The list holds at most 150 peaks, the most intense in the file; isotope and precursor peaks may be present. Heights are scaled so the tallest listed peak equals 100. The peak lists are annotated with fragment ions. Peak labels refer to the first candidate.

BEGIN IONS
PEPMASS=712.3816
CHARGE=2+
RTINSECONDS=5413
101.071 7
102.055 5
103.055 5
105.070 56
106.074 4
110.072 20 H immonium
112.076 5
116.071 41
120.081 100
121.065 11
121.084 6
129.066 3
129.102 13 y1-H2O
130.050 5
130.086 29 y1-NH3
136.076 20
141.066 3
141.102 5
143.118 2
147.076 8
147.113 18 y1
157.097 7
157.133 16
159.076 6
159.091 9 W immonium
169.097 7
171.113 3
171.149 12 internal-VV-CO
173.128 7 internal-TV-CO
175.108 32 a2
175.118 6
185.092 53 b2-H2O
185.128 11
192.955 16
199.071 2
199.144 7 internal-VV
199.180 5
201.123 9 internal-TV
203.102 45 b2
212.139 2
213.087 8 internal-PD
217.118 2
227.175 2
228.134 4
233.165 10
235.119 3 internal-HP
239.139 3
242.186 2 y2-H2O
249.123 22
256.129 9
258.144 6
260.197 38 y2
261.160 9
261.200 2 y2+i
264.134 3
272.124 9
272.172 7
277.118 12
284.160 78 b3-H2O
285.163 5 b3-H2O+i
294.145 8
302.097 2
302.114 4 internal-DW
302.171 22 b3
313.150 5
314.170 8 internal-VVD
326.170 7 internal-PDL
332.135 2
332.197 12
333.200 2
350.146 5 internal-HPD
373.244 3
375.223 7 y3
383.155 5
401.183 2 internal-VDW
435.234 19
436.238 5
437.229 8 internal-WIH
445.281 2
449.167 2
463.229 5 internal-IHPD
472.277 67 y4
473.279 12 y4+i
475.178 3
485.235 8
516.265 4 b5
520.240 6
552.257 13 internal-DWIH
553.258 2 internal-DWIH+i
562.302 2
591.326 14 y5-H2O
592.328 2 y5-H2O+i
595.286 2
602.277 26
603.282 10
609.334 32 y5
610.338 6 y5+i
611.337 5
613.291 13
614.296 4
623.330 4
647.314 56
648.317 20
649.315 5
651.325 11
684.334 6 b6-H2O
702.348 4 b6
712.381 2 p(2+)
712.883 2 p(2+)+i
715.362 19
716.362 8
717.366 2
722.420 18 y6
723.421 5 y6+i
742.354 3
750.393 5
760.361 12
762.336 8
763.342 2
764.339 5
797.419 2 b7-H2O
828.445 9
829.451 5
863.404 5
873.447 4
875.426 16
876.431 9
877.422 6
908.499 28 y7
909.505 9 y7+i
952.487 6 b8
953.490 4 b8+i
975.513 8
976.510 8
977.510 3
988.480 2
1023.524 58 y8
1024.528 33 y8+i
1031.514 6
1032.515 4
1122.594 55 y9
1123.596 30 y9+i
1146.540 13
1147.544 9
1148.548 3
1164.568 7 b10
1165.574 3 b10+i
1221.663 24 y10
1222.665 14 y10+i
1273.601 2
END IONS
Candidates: {"TTVVDWIHPDLK": "99%"}
Modifications: none; Elemental formula: C66H102N16O19; Calculated mass: 1422.7507 Da; Precursor mass error: -1.5 ppm; Share of listed intensity explained: 51%; Bond coverage: 10 of 11; Protein: Complement factor I (CFI, P05156); Organism: Homo sapiens; Precursor neutral mass: 1422.749 Da; Order taken from the database: none

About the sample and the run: Organism: Homo sapiens. Sample conditions: extract: depleted plasma, basic reversed-phase peptide fraction; fraction: 3. Fragmentation method: HCD.